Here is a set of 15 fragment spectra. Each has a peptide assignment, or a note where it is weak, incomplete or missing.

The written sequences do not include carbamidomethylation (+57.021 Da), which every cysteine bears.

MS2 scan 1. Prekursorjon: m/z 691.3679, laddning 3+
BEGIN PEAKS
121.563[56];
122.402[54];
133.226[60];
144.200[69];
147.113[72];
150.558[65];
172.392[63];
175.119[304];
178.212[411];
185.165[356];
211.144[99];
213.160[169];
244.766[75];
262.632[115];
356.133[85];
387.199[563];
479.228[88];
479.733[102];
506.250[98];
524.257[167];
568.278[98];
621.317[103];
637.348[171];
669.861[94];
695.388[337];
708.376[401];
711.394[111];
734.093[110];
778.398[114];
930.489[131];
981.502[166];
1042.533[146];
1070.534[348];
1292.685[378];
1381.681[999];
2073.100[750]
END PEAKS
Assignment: VLMGHNKPITCLALHPDR
Match confidence: fairly confident, 90%
Close rivals: none in contention
Error: -0.0 ppm
Organism: Trichoplusia ni
Fragment ions:
y1 +R: 175.119
y3 +PD: 387.199
y4 +H: 524.257
y4 2+: 262.632
y5 +L: 637.348
y6 +A: 708.376
y8 +CL: 981.502
y11 +PIT: 1292.685
b2 +VL: 213.160
y4-H2O: 506.250
a2: 185.165
internal-PI: 211.144

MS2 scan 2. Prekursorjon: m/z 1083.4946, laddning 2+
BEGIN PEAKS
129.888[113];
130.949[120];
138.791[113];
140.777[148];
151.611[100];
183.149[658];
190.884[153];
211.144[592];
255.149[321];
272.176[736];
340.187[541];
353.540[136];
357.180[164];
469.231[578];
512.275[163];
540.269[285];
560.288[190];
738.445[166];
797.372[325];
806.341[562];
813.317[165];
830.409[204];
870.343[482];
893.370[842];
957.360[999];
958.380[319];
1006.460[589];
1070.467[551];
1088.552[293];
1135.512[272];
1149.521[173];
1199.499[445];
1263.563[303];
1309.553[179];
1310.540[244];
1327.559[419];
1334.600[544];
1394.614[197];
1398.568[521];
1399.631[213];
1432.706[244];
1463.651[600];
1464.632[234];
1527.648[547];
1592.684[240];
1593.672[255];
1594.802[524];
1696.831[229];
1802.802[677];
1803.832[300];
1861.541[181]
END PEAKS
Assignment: WLPLEEAQEISGFDDM(ox)NR
Match confidence: fairly confident, 90%
Close rivals: none in contention
Error: +0.5 ppm
Organism: Trichoplusia ni
Fragment ions:
y6: 813.317
y7 +G: 870.343
y8 +S: 957.360
y9 +I: 1070.467
y10 +E: 1199.499
y11 +Q: 1327.559
y12 +A: 1398.568
y13 +E: 1527.648
y7-CH4SO: 806.341
y8-CH4SO: 893.370
y9-CH4SO: 1006.460
y11-CH4SO: 1263.563
y11-H2O: 1309.553
y11-NH3: 1310.540
y12-CH4SO: 1334.600
y14-CH4SO: 1592.684
a2: 272.176
internal-PLE: 340.187
internal-PLEE: 469.231
internal-PLEEA: 540.269

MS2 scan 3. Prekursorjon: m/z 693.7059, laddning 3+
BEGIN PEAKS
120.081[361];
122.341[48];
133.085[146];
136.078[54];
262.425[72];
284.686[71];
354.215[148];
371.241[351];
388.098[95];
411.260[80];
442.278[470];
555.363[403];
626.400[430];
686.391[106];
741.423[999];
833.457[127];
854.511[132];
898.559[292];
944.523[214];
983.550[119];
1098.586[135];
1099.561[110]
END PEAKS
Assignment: M(ox)KPSIIFFDEIDALAPVR picked at isotope +1
Match confidence: fairly confident, 90%
Close rivals: none in contention
Fragment ions:
y3 +PVR: 371.241
y4 +A: 442.278
y5 +L: 555.363
y6 +A: 626.400
y7 +D: 741.423
y8 +I: 854.511
y9 +E: 983.550
y10 +D: 1098.586
b6: 686.391
b7 +F: 833.457
y3-NH3: 354.215
internal-PSII: 411.260
immonium F: 120.081

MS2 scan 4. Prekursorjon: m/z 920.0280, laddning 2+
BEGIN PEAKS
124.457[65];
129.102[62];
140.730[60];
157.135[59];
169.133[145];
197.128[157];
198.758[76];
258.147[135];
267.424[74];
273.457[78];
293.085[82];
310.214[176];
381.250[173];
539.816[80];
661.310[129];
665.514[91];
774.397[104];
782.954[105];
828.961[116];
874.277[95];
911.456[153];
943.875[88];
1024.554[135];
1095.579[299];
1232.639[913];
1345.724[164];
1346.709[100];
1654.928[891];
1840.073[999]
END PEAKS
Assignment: ALPVLLHALHLAAQDEK
Match confidence: confident, 99%
Close rivals: none in contention
Error: +0.0 ppm
Organism: Trichoplusia ni
Fragment ions:
y6: 661.310
y7 +L: 774.397
y8 +H: 911.456
y10 +AL: 1095.579
y11 +H: 1232.639
y12 +L: 1345.724
y15 +PVL: 1654.928
b4: 381.250
y1-H2O: 129.102
y2-H2O: 258.147
a2: 157.135
internal-PV-CO: 169.133
internal-PV: 197.128
internal-LPV: 310.214

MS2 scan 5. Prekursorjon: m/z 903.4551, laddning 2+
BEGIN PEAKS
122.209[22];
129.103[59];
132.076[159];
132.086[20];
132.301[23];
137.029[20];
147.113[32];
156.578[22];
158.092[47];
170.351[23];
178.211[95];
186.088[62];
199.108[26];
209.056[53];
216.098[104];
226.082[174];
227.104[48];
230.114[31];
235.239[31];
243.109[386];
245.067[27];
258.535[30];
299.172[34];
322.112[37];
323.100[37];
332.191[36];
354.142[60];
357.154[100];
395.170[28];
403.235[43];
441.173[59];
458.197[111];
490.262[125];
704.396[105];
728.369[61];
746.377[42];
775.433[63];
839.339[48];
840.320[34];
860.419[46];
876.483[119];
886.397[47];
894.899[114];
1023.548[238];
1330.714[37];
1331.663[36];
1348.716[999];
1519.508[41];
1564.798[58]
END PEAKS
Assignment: NQNTPEVFTATISAANK
Match confidence: confident, 99%
Close rivals: none in contention
Error: +0.1 ppm
Organism: Trichoplusia ni
Fragment ions:
y1 +K: 147.113
y3 +AN: 332.191
y4 +A: 403.235
y5 +S: 490.262
y7 +TI: 704.396
y8 +A: 775.433
y9 +T: 876.483
y10 +F: 1023.548
y13 +PEV: 1348.716
b2 +NQ: 243.109
b3 +N: 357.154
b4 +T: 458.197
y1-H2O: 129.103
y13-H2O: 1330.714
y13-NH3: 1331.663
b2-NH3: 226.082
b4-NH3: 441.173
internal-AN-CO: 158.092
internal-AN: 186.088
internal-TP: 199.108
internal-NT: 216.098
internal-PE: 227.104
internal-SAA: 230.114

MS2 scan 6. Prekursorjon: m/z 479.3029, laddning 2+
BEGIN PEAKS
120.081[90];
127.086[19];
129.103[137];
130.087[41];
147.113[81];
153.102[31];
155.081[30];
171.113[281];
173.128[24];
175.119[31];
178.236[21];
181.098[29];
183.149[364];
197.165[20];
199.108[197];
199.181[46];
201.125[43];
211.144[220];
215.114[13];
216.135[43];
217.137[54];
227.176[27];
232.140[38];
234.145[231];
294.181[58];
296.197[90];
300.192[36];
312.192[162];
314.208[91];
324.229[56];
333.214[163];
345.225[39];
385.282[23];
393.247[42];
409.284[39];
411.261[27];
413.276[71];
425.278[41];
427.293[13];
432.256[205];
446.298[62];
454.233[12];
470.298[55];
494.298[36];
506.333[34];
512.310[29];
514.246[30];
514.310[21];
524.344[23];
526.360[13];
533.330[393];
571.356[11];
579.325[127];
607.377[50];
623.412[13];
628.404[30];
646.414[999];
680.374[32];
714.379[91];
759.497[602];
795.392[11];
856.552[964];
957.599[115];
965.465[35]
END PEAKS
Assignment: TPILSIVSK
Match confidence: confident, 99%
Close rivals: none in contention
Error: +0.6 ppm
Organism: Trichoplusia ni
Fragment ions:
y1 +K: 147.113
y2 +S: 234.145
y3 +V: 333.214
y4 +I: 446.298
y5 +S: 533.330
y6 +L: 646.414
y7 +I: 759.497
y8 +P: 856.552
b2 +TP: 199.108
b3 +I: 312.192
b4 +L: 425.278
b5 +S: 512.310
y1-H2O: 129.103
y1-NH3: 130.087
y2-H2O: 216.135
y6-H2O: 628.404
b2-H2O: 181.098
b3-H2O: 294.181
b5-H2O: 494.298
b6-H2O: 607.377
a2: 171.113
parent-H2O 2+: 470.298
parent: 957.599
internal-LS-CO: 173.128
internal-PI-CO: 183.149
internal-IL-CO: 199.181
internal-LS: 201.125
internal-PI: 211.144
internal-IL: 227.176
internal-ILS-H2O: 296.197
internal-SIV: 300.192
internal-ILS: 314.208
internal-PIL: 324.229
internal-PILS: 411.261
internal-LSIV: 413.276
internal-ILSI: 427.293
internal-PILSI: 524.344
internal-PILSIV: 623.412

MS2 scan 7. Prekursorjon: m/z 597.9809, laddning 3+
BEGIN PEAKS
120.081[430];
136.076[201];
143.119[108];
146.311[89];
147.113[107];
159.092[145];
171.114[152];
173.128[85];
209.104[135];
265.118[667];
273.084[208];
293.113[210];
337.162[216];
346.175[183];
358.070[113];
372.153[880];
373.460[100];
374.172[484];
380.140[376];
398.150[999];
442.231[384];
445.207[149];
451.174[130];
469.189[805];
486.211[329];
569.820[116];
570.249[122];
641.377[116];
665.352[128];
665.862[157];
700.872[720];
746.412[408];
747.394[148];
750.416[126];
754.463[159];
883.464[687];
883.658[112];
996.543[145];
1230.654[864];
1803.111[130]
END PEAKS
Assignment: EYVAVFSLHSAVENVK
Match confidence: confident, 99%
Close rivals: none in contention
Error: +0.3 ppm
Organism: Trichoplusia ni
Fragment ions:
y1 +K: 147.113
y7: 746.412
y8 +H: 883.464
y8 2+: 442.231
y9 +L: 996.543
y11 +FS: 1230.654
y12 2+ +V: 665.352
y13 2+ +A: 700.872
y14 2+ +V: 750.416
b2 +EY: 293.113
b3-H2O: 374.172
b4-H2O: 445.207
a2: 265.118
internal-VA-CO: 143.119
internal-VA: 171.114
immonium F: 120.081
immonium Y: 136.076

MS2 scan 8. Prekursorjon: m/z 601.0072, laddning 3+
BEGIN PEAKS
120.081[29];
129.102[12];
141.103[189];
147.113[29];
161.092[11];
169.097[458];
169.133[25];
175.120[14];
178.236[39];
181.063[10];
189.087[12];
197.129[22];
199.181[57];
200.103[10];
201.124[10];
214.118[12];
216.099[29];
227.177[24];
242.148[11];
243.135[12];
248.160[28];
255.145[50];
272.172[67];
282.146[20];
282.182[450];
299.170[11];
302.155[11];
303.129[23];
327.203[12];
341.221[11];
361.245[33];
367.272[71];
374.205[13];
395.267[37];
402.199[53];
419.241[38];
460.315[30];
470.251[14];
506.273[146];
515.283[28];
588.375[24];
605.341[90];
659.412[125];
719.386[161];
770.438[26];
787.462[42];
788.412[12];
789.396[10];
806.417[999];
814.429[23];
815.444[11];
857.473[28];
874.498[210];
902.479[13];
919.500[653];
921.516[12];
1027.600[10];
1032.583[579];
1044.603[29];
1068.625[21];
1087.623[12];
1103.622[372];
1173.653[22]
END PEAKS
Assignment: STNVLLEGISQAQVLTK
Match confidence: fairly confident, 90%
Close rivals: none in contention
Error: +0.3 ppm
Fragment ions:
y1 +K: 147.113
y2 +T: 248.160
y3 +L: 361.245
y4 +V: 460.315
y5 +Q: 588.375
y6 +A: 659.412
y7 +Q: 787.462
y8 +S: 874.498
y10 +GI: 1044.603
y11 +E: 1173.653
b2 +ST: 189.087
b3 +N: 303.129
b4 +V: 402.199
b5 +L: 515.283
b8 +LEG: 814.429
y1-H2O: 129.102
y7-NH3: 770.438
y8-NH3: 857.473
a2: 161.092
a4: 374.205

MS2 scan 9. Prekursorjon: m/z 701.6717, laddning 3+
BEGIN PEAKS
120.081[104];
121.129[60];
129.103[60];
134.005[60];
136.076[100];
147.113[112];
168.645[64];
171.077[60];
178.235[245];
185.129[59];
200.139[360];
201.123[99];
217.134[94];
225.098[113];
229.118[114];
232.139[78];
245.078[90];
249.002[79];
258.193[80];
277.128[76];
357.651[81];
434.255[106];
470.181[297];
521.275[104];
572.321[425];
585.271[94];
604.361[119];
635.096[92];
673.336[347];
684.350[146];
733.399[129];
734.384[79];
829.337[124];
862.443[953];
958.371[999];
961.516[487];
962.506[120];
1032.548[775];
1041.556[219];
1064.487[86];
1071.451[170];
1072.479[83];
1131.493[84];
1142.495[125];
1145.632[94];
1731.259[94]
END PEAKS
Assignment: HSMNPFDEIAVEEAVRMK
Match confidence: confident, 99%
Close rivals: none in contention
Error: +0.4 ppm
Fragment ions:
y1 +K: 147.113
y3 +RM: 434.255
y5 +AV: 604.361
y6 +E: 733.399
y7 +E: 862.443
y8 +V: 961.516
y9 +A: 1032.548
y10 +I: 1145.632
b2 +HS: 225.098
b4 +MN: 470.181
b6 2+ +PF: 357.651
b7 +D: 829.337
b8 +E: 958.371
b9 +I: 1071.451
b10 +A: 1142.495
y1-H2O: 129.103
internal-IA: 185.129
internal-VE-CO: 201.123
internal-VE: 229.118
internal-DE: 245.078
immonium F: 120.081

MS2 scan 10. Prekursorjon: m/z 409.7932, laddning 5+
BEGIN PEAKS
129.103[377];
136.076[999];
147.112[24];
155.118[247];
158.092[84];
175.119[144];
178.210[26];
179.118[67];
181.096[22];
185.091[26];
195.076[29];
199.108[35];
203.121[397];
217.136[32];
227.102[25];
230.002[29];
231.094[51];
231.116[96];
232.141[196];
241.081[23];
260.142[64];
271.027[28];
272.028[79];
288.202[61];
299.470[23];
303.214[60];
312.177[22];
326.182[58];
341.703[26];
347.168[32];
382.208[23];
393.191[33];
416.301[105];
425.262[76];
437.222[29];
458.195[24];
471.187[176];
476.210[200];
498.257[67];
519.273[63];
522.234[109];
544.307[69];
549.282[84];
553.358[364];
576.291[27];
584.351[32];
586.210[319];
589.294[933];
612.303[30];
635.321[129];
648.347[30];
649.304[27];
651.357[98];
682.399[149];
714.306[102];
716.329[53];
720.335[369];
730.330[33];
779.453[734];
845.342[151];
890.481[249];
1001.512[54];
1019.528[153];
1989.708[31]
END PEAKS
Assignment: MKPSGGGDDYEEPEHLRK
Match confidence: confident, 99%
Close rivals: none in contention
Error: -1.2 ppm
Organism: Trichoplusia ni
Fragment ions:
y1 +K: 147.112
y2 +R: 303.214
y3 +L: 416.301
y4 +H: 553.358
y5 +E: 682.399
y5 2+: 341.703
y6 +P: 779.453
y8 2+ +EE: 519.273
b2 +MK: 260.142
b9: 845.342
y1-H2O: 129.103
y7-H2O: 890.481
y8-H2O: 1019.528
y10-H2O 2+: 649.304
internal-PSGGGD: 471.187
immonium Y: 136.076

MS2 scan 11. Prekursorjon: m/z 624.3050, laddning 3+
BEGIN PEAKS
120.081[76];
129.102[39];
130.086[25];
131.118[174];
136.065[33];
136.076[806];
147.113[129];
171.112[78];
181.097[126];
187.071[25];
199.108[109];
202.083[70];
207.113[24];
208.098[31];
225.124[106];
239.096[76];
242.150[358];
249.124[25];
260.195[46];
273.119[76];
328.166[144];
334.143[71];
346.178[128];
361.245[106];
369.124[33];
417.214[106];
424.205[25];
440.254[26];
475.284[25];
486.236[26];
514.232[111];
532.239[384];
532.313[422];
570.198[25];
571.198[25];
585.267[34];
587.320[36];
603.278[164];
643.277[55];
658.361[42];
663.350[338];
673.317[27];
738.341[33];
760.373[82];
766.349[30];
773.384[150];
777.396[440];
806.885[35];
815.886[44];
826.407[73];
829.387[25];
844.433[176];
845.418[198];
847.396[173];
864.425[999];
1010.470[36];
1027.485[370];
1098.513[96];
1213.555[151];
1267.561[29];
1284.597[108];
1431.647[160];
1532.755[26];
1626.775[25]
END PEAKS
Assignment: IQPTFADAYSNMGNTLK
Match confidence: confident, 99%
Close rivals: none in contention
Error: +0.0 ppm
Fragment ions:
y1 +K: 147.113
y2 +L: 260.195
y3 +T: 361.245
y4 +N: 475.284
y5 +G: 532.313
y6 +M: 663.350
y7 +N: 777.396
y8 +S: 864.425
y9 +Y: 1027.485
y10 +A: 1098.513
y11 +D: 1213.555
y12 +A: 1284.597
y13 +F: 1431.647
b2 +IQ: 242.150
b4 +PT: 440.254
b5 +F: 587.320
b6 +A: 658.361
b7 +D: 773.384
b8 +A: 844.433
y1-H2O: 129.102
y1-NH3: 130.086
y7-NH3: 760.373
y8-NH3: 847.396
y8-NH3 2+: 424.205
y9-NH3: 1010.470
y12-NH3: 1267.561
y15-NH3 2+: 806.885
b2-NH3: 225.124
b8-H2O: 826.407
internal-PT-CO: 171.112
internal-PT-H2O: 181.097
internal-AD: 187.071
internal-PT: 199.108
internal-SN: 202.083
internal-TF: 249.124
internal-GNT: 273.119
internal-PTF-H2O: 328.166
internal-FAD: 334.143
internal-PTF: 346.178
internal-PTFA: 417.214
internal-PTFAD: 532.239
internal-PTFADA: 603.278
immonium F: 120.081
immonium Y: 136.076

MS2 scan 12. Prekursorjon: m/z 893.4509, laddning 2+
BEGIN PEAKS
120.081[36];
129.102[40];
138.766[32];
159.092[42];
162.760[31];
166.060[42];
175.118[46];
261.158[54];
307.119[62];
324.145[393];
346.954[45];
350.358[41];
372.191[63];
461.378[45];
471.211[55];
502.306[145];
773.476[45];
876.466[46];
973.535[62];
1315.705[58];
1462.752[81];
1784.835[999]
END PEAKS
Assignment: WHFDNIAASEILQNK
Match confidence: fairly confident, 90%
Close rivals: none in contention
Error: +1.5 ppm
Fragment ions:
y2 +NK: 261.158
y4 +LQ: 502.306
y9: 973.535
y12 +DNI: 1315.705
y13 +F: 1462.752
b2 +WH: 324.145
b3 +F: 471.211
y1-H2O: 129.102
y3-NH3: 372.191
immonium F: 120.081
immonium W: 159.092

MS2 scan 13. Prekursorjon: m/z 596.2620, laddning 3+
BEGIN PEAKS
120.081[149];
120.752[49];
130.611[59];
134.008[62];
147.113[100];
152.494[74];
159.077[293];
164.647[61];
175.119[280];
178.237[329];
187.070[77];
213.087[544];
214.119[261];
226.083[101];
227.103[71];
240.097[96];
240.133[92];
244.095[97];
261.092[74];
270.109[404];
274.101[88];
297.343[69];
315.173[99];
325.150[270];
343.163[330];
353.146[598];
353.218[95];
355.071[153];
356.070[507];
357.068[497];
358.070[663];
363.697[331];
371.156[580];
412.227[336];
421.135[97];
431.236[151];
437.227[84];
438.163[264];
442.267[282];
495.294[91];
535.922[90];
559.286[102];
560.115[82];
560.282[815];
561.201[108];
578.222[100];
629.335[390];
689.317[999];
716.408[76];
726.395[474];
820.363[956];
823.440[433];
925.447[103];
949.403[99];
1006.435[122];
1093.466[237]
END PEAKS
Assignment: VNEFGFSGEMEEQQR
Match confidence: confident, 99%
Close rivals: none in contention
Error: +0.8 ppm
Organism: Trichoplusia ni
Fragment ions:
y1 +R: 175.119
y3 +QQ: 431.236
y4 +E: 560.282
y5 +E: 689.317
y6 +M: 820.363
y7 +E: 949.403
y8 +G: 1006.435
y9 +S: 1093.466
b2 +VN: 214.119
b3 +E: 343.163
b3-H2O: 325.150
immonium F: 120.081

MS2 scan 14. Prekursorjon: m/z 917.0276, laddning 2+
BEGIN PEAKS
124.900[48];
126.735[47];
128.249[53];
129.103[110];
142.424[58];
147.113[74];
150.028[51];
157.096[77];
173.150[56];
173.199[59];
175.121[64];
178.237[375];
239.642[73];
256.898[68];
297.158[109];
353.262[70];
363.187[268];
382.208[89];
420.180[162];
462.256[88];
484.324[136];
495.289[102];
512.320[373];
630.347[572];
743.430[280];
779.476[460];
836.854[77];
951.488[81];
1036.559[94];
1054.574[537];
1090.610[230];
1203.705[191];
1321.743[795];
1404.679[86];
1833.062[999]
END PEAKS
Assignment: KGVNLPGIPVDLPAVSEK
Match confidence: tentative, 55%
Close rivals: KGVNLPGLPVDLPAVSEK [doubtful, 35%]
Fragment ions for the first candidate:
y1 +K: 147.113
y3 +SE: 363.187
y4 +V: 462.256
y6 +PA: 630.347
y7 +L: 743.430
y10 +PVD: 1054.574
y13 +PGI: 1321.743
b5: 512.320
b8 +PGI: 779.476
b12: 1203.705
y1-H2O: 129.103
y10-H2O: 1036.559
b4-NH3: 382.208
b5-NH3: 495.289
a5: 484.324
internal-GV: 157.096

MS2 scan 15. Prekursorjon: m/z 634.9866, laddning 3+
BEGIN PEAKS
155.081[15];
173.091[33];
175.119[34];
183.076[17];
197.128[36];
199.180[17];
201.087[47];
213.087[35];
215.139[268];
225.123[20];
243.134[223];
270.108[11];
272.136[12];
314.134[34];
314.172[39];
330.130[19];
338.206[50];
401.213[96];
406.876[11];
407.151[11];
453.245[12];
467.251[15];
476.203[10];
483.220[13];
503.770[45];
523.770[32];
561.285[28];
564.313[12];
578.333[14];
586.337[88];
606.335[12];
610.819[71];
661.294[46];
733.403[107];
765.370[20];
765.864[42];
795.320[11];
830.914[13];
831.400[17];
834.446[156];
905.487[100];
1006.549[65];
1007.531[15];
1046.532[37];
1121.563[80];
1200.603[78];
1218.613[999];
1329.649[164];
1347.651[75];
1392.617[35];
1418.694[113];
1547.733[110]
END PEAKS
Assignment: ELLEAEPDTATFGKPER
Match confidence: confident, 99%
Close rivals: none in contention
Error: +0.5 ppm
Organism: Trichoplusia ni
Fragment ions:
y1 +R: 175.119
y3 +PE: 401.213
y5 +GK: 586.337
y6 +F: 733.403
y7 +T: 834.446
y8 +A: 905.487
y8 2+: 453.245
y9 2+ +T: 503.770
y10 +D: 1121.563
y10 2+: 561.285
y11 +P: 1218.613
y12 +E: 1347.651
y13 +A: 1418.694
y14 +E: 1547.733
y15 2+ +L: 830.914
b2 +EL: 243.134
y11-H2O: 1200.603
y12-H2O: 1329.649
y14-H2O 2+: 765.370
y14-NH3 2+: 765.864
b2-H2O: 225.123
b3-H2O: 338.206
b4-H2O: 467.251
a2: 215.139
internal-TA-H2O: 155.081
internal-TA: 173.091
internal-EA-H2O: 183.076
internal-EA: 201.087
internal-PD: 213.087
internal-PDT: 314.134
internal-LEA: 314.172
internal-EAE: 330.130

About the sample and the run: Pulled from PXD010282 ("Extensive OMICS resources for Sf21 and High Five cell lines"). Species listed for the study: Spodoptera frugiperda and Trichoplusia ni. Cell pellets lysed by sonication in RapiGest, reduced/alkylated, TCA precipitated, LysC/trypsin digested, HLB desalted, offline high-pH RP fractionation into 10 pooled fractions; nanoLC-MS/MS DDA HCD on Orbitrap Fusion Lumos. Enzymatic digestion was performed using trypsin. The peak lists were processed by MaxQuant, which moves fragments of known charge to their 1+ m/z.